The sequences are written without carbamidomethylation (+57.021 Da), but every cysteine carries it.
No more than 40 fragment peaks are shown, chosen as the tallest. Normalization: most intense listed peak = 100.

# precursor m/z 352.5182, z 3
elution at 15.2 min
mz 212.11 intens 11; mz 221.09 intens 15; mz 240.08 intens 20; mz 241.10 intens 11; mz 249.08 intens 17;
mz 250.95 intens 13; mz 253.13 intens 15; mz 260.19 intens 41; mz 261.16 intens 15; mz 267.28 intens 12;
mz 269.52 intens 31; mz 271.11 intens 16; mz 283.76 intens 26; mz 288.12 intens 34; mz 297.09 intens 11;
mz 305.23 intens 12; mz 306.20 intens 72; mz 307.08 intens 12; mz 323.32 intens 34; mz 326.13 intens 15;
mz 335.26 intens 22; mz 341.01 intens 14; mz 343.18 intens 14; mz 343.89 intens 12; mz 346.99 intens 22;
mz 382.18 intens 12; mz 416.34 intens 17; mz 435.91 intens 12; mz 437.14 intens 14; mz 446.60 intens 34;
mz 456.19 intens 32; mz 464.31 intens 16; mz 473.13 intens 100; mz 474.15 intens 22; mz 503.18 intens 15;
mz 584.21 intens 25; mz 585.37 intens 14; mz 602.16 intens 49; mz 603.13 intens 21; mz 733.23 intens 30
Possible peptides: {"KGHMEGQIR": "99%"}
Elemental formula: C43H74N16O13S
Monoisotopic mass: 1054.5342 Da
Backbone bonds with an ion: 7 of 8
Organism: Bacillus subtilis
Interpreted peaks:
| m/z | ion |
|---|---|
| 271.11 | y2-NH3 |
| 288.12 | y2 |
| 323.32 | b3 |
| 416.34 | y3 |
| 435.91 | y7^2+ |
| 464.31 | y8^2+ |
| 473.13 | y4 |
| 474.15 | y4 isotope |
| 602.16 | y5 |
| 603.13 | y5 isotope |
| 733.23 | y6 |

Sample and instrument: Organism of origin: Bacillus subtilis subsp. subtilis NCIB 3610 = ATCC 6051 = DSM 10. Recorded for this sample: strain: NCIB 3610; material: pellicle biofilm cells; time: 32 h. Digestion: trypsin. Fragmentation technique: HCD. Fragments were measured at unit resolution, so match them within 0.5 m/z.